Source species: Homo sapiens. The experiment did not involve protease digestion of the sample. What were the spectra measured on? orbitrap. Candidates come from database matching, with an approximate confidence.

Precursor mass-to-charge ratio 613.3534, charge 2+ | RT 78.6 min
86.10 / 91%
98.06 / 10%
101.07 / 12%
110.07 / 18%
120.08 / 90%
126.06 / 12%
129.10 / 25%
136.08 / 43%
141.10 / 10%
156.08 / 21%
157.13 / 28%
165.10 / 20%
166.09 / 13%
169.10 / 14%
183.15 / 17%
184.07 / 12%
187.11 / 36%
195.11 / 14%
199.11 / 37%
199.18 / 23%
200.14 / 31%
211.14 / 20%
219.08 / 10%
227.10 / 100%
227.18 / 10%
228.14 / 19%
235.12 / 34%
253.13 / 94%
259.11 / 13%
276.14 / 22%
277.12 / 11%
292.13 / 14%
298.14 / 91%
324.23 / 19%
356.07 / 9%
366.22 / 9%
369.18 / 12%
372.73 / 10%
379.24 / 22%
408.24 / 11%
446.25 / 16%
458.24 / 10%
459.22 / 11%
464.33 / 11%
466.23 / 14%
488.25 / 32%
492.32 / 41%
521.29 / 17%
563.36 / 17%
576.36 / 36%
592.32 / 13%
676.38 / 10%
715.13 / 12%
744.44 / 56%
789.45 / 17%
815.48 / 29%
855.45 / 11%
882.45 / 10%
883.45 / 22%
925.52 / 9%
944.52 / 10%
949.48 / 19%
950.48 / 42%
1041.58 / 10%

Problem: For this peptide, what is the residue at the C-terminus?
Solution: That is histidine (H).

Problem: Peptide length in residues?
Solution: Length: 12 residues.

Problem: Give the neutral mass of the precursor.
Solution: Applying (m/z − 1.00728) × 2 yields 1224.692 Da.

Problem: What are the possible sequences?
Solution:
#1 ALPEAPAPLLPH, 99%

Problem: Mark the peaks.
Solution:
253.13: y2
298.14: internal-PEA
86.10: immonium L/I
744.44: y7
492.32: internal-PAPLL
576.36: y5
235.12: y2-H2O
815.48: y8
157.13: a2
379.24: internal-PAPL
156.08: y1
324.23: internal-PLL
110.07: immonium H
521.29: y10^2+
466.23: internal-PEAPA
369.18: internal-EAPA
408.24: y8^2+
1041.58: y10
944.52: y9
372.73: y7^2+
366.22: y3

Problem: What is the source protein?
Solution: Bcl-2-like protein 13 (BCL2L13, Q9BXK5), residues 337 to 348.

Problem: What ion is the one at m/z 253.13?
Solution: m/z 253.13 corresponds to y2, i.e. the last 2 residues (PH), charge 1+.

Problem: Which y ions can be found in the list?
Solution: y1, y2, y3, y5, y7, y8, y9 and y10.

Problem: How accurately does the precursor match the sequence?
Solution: Theoretical m/z = 613.3506, thus error = +4.6 ppm.